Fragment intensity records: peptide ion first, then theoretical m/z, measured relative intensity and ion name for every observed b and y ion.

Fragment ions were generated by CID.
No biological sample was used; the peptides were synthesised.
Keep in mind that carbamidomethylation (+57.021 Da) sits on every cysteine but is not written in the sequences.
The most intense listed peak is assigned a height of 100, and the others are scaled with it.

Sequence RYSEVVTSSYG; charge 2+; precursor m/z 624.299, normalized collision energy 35
239.103 31 y_2+
320.172 6 b_2+
326.135 12 y_3+
413.167 19 y_4+
418.219 12 b_7++
461.735 3 b_8++
505.251 9 b_9++
514.214 72 y_5+
536.246 12 b_4+
586.783 66 b_10++
613.283 16 y_6+
635.315 31 b_5+
712.351 3 y_7+
734.383 100 b_6+
835.431 50 b_7+
922.463 31 b_8+
1009.495 78 b_9+

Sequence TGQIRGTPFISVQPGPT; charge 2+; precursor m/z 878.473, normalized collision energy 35
274.140 2 y_3+
371.193 64 y_4+
499.251 13 y_5+
556.320 3 b_5+
598.320 2 y_6+
613.342 2 b_6+
629.351 1 b_12++
685.352 17 y_7+
693.380 5 b_13++
714.389 29 b_7+
735.409 2 y_14++
741.907 5 b_14++
770.418 6 b_15++
798.436 5 y_8+
799.438 6 y_15++
811.442 4 b_8+
818.944 11 b_16++
827.949 2 y_16++
958.510 6 b_9+
1042.557 22 y_10+
1071.595 42 b_10+
1143.604 3 y_11+
1158.627 5 b_11+
1200.626 2 y_12+
1257.695 29 b_12+
1356.727 1 y_13+
1385.754 100 b_13+
1539.828 3 b_15+

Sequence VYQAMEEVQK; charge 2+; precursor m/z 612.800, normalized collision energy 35
263.139 24 b_2+
275.171 9 y_2+
316.666 1 y_5++
374.240 12 y_3+
382.186 2 y_6++
391.198 42 b_3+
417.705 1 y_7++
462.235 28 b_4+
481.734 55 y_8++
503.282 36 y_4+
563.266 25 y_9++
593.275 28 b_5+
632.325 50 y_5+
722.318 18 b_6+
763.365 67 y_6+
834.403 100 y_7+
851.360 10 b_7+
950.429 16 b_8+
962.461 72 y_8+
1078.487 25 b_9+
1125.525 1 y_9+